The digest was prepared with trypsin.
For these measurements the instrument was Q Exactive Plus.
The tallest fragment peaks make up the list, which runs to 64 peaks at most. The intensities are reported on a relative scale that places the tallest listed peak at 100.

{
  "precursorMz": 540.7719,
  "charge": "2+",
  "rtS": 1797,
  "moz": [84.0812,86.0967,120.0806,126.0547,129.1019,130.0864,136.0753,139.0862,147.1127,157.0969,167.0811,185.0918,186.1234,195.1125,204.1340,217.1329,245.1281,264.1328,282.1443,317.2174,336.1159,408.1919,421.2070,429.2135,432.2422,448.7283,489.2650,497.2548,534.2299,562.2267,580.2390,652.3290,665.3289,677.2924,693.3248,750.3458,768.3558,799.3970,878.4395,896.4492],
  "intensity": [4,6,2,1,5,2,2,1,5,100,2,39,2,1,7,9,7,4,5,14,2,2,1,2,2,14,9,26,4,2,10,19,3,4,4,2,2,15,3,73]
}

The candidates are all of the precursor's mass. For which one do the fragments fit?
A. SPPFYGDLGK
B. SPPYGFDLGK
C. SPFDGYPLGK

Result: A, SPPFYGDLGK. The counts of b and y ions that match are 13 for A, 10 for B and 7 for C.

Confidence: 0.99
Assigned peaks: Imm-K-NH3 (84.08); Imm-L/I (86.10); Imm-F (120.08); y1-H2O+ (129.10); y1-NH3+ (130.09); Imm-Y (136.08); y1+ (147.11); a2+ (157.10); b2-H2O+ (167.08); b2+ (185.09); y2-H2O+ (186.12); int PP (195.11); y2+ (204.13); int PF-CO (217.13); int PF (245.13); b3-H2O+ (264.13); b3+ (282.14); y3+ (317.22); int YGD (336.12); int PFY (408.19); b4+ (429.21); y4+ (432.24); y8++ (448.73); y5+ (489.27); y9++ (497.25); int PFYGD (580.24); y6+ (652.33); int PPFYGD (677.29); int PFYGDL (693.32); y7+ (799.40); y8-H2O+ (878.44); y8+ (896.45)